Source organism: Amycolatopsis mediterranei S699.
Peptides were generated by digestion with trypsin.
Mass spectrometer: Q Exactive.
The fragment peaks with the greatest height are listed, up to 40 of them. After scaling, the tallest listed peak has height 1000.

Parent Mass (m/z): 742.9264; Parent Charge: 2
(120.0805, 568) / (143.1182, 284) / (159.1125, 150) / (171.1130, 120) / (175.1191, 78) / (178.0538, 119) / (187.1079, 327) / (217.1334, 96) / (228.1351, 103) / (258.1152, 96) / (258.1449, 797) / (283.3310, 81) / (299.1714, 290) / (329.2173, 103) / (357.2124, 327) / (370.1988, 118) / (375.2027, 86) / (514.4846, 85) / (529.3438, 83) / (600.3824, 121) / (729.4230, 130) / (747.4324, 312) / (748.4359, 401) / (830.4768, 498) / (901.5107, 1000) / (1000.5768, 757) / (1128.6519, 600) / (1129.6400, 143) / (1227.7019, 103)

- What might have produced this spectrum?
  {"SVAVQVATEAAALVR": "99%"}

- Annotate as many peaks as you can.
  143.1182 internal-VA-CO, 159.1125 a2, 171.1130 internal-VA, 175.1191 y1, 187.1079 b2, 228.1351 internal-VQ, 258.1449 b3, 299.1714 internal-AVQ, 329.2173 a4, 357.2124 b4, 529.3438 y5, 600.3824 y6, 729.4230 y7, 830.4768 y8, 901.5107 y9, 1000.5768 y10, 1227.7019 y12